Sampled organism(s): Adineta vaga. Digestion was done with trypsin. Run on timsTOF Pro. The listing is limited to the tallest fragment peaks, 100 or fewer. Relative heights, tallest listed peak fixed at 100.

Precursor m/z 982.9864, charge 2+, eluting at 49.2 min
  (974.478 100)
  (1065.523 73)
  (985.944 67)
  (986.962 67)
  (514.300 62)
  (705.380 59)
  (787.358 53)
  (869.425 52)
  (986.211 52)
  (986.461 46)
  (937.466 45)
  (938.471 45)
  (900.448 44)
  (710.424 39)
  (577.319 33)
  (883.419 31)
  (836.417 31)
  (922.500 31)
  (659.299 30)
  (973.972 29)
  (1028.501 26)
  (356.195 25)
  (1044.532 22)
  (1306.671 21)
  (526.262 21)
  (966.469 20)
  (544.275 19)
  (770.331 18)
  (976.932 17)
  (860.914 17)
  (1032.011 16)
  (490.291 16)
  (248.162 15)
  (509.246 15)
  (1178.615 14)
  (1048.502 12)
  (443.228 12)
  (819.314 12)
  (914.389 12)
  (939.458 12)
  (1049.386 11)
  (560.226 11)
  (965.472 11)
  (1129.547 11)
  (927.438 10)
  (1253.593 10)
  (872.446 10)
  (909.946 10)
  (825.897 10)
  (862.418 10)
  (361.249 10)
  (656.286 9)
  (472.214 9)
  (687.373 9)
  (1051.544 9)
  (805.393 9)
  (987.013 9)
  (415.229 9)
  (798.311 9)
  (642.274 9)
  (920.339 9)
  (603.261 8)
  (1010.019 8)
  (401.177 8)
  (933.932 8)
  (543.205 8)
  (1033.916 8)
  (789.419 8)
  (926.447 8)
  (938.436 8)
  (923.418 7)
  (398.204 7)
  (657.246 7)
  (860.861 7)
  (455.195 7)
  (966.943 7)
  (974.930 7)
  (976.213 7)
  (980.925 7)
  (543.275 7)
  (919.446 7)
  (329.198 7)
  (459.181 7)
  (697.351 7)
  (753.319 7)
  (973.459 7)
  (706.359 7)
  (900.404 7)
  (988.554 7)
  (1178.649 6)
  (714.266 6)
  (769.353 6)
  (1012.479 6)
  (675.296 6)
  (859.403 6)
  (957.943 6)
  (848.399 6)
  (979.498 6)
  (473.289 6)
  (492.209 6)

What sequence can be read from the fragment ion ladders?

The neutral mass is 1963.958 Da for the 2+ precursor at m/z 982.9864.

Series: y; read from: C-terminus; start: water plus a proton (19.018):
y2 248.162: +229.144 = a gap consistent with K + T
y3 361.249: +113.087 = L/I
y4 490.291: +129.042 = E
y5 577.319: +87.028 = S
y6 705.380: +128.061 = Q
y7 836.417: +131.037 = M
y8 937.466: +101.049 = T
y9 1065.523: +128.057 = Q
y10 1178.615: +113.092 = L/I
y11 1306.671: +128.056 = Q
Interval from the last y ion to the full peptide (MH+): 658.29 = residues left unassigned

The b series is read from the N-terminus and starts from a proton (1.007):
b 356.195: +355.188 = residues left unassigned
b 443.228: +87.033 = S
b 544.275: +101.047 = T
b 659.299: +115.024 = D
b 787.358: +128.059 = Q
b 900.448: +113.090 = L/I
b 1028.501: +128.053 = Q
b 1129.547: +101.046 = T

From these steps alone: <gap 355.188>STDQLQTMQSEL<gap 229.144>. L = Leu or Ile.

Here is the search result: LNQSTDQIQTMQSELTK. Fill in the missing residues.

355.188 Da is LNQ, whose residues add up to 355.186.
229.144 Da is TK, whose residues add up to 229.143.
The whole peptide comes to 1963.952 Da, against 1963.958 measured.

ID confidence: 0.99
Labelled peaks:
974.48	p-NH3++
1065.52	y9
705.38	y6
787.36	b7
869.43	y15++
937.47	y8
938.47	y8 M+1
900.45	b8
577.32	y5
883.42	b8-NH3
836.42	y7
659.30	b6
973.97	p-H2O++
1028.50	b9
356.20	b3
1306.67	y11
526.26	b5-H2O
544.28	b5
770.33	b7-NH3
860.91	y15-NH3++
490.29	y4
248.16	y2
1178.62	y10
1048.50	y9-NH3
443.23	b4
1129.55	b10
872.45	a8
361.25	y3
687.37	y6-H2O
805.39	y14++
415.23	a4
642.27	b6-NH3
926.45	y16++
919.45	y8-H2O
769.35	b7-H2O